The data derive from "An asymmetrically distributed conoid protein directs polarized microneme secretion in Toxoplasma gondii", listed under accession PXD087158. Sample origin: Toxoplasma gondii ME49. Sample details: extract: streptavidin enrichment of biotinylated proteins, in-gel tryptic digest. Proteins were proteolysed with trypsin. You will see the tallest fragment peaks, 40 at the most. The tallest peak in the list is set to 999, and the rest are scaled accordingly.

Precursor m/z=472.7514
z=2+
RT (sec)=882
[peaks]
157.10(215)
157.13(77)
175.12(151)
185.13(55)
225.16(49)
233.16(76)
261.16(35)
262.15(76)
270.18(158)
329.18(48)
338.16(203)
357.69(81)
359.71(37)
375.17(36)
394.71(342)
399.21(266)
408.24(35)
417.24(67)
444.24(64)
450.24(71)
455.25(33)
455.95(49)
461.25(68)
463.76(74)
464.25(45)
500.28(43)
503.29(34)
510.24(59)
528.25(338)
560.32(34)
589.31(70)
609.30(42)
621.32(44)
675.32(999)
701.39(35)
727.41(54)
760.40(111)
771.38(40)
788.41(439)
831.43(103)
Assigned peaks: {"157.10": "b2", "175.12": "y1", "233.16": "int IF-CO", "261.16": "int IF", "262.15": "y2", "270.18": "b3", "338.16": "y5^2", "394.71": "y6^2", "399.21": "y3", "444.24": "y7^2", "510.24": "y4-H2O", "528.25": "y4", "675.32": "y5", "771.38": "y6-NH3", "788.41": "y6"}
Ranking:
#1 GVIFEHSR [confident]
Modified residues: none
Molecular formula: C42H65N13O12
Precursor error: +0.7 ppm
Matched intensity: 71%
Backbone bonds with an ion: 7 of 7
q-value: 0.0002
From protein: AP2 domain transcription factor AP2XI-2 (AP2XI2, A0A125YJB8)
Protein positions: 1959-1966